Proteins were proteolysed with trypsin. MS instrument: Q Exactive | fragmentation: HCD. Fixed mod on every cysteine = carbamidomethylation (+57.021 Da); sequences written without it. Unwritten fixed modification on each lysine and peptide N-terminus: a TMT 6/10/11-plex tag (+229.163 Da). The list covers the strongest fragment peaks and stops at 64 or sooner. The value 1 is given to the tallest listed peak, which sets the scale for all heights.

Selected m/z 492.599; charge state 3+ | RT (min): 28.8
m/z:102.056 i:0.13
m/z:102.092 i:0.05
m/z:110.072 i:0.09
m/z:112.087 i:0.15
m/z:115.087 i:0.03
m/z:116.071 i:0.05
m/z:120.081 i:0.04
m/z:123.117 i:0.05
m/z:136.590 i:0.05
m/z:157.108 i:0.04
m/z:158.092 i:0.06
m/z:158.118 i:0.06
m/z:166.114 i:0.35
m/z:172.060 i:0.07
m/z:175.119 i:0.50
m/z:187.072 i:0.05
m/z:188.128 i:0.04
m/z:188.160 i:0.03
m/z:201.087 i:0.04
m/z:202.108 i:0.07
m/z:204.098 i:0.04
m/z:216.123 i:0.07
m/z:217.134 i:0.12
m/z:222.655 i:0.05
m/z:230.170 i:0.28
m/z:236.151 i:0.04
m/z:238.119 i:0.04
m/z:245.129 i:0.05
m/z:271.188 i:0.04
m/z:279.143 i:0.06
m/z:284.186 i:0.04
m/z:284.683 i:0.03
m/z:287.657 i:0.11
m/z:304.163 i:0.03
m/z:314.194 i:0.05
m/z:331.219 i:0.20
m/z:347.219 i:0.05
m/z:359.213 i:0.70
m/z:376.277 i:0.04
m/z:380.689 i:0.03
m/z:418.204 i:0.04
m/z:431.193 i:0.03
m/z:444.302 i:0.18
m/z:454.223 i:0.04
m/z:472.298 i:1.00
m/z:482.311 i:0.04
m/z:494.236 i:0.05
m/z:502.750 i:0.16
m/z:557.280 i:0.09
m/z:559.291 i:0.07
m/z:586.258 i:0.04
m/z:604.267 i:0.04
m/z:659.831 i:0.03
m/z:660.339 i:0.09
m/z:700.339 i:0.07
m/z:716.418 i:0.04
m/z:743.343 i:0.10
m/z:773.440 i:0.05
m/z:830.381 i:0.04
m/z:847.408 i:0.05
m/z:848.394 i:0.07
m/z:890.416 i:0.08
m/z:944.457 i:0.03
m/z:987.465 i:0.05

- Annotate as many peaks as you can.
  y1 +R: 175.119
y2 +R: 331.219
y2²⁺: 166.114
y4²⁺ +NE: 287.657
y6²⁺ +GE: 380.689
y7²⁺ +F: 454.223
y8²⁺ +P: 502.750
y9²⁺ +I: 559.291
b1 +E: 359.213
b2 +I: 472.298
b4 +PF: 716.418
b5 +G: 773.440
y1-H2O: 157.108
y1-NH3: 158.092
y2-NH3: 314.194
y4-NH3: 557.280
y4-NH3²⁺: 279.143
y6-NH3: 743.343
y7-NH3: 890.416
y8-NH3: 987.465
y8-NH3²⁺: 494.236
a2: 444.302
internal-GE: 187.072
internal-PF-CO: 217.134
internal-PF: 245.129
internal-PFGE: 431.193
immonium E: 102.056
immonium R-NH3: 112.087
immonium F: 120.081
cleaved tag: 230.170

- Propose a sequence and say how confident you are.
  {"EIPFGENERR": "confident"}

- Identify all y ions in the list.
  y1, y2, y4, y6, y7, y8 and y9.

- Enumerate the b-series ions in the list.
  b1, b2, b4 and b5.